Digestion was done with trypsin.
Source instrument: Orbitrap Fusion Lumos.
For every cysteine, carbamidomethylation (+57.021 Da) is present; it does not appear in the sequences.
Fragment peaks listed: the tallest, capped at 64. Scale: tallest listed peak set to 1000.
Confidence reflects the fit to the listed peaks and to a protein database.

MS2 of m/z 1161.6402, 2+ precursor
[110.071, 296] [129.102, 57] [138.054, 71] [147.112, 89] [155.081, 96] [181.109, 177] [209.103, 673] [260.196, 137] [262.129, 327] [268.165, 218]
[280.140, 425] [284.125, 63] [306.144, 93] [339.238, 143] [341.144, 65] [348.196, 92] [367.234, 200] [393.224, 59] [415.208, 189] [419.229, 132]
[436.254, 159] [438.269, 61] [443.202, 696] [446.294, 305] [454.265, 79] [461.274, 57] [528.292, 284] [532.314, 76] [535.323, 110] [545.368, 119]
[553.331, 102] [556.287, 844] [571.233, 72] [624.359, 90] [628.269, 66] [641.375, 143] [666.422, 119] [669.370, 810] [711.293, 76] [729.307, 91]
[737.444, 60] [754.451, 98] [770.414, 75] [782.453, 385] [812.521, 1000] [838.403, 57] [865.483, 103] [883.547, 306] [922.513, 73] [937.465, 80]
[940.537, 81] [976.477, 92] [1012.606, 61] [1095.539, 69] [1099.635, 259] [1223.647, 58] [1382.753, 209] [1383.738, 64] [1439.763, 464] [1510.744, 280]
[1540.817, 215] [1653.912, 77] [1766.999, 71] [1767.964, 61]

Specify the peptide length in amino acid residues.
Number of residues: 23.

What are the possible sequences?
HAAYILLTGPADSEAPGLVSVIK
Probability correct: 99%

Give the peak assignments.
imm. H at 110.071; y1-H2O at 129.102; y1 at 147.112; int(GP) at 155.081; a2 at 181.109; b2 at 209.103; y2 at 260.196; b3-H2O at 262.129; int(PGL) at 268.165; b3 at 280.140; int(PAD) at 284.125; int(AAY) at 306.144; int(GPAD) at 341.144; int(PGLV) at 367.234; a4 at 415.208; int(AAYI) at 419.229; b4 at 443.202; y4 at 446.294; int(PGLVS) at 454.265; int(AYIL) at 461.274; a5 at 528.292; y5 at 545.368; int(PGLVSV) at 553.331; b5 at 556.287; int(PADSEA) at 571.233; a6 at 641.375; b6 at 669.370; b7 at 782.453; y8 at 812.521; b8-H2O at 865.483; y9 at 883.547; b9-H2O at 922.513; b9 at 940.537; y10 at 1012.606; y11 at 1099.635; b12 at 1223.647; y14 at 1382.753; y15 at 1439.763; b15 at 1510.744; y16 at 1540.817; y17 at 1653.912; y18 at 1766.999

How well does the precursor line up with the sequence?
m/z calculated: 1161.6388. Resulting error: +1.2 ppm.

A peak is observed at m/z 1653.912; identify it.
mz=1653.912; ion=y17; description=the last 17 residues (LTGPADSEAPGLVSVIK), charge 1+

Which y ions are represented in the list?
y1, y2, y4, y5, y8, y9, y10, y11, y14, y15, y16, y17 and y18.

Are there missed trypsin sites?
Missed cleavages: none.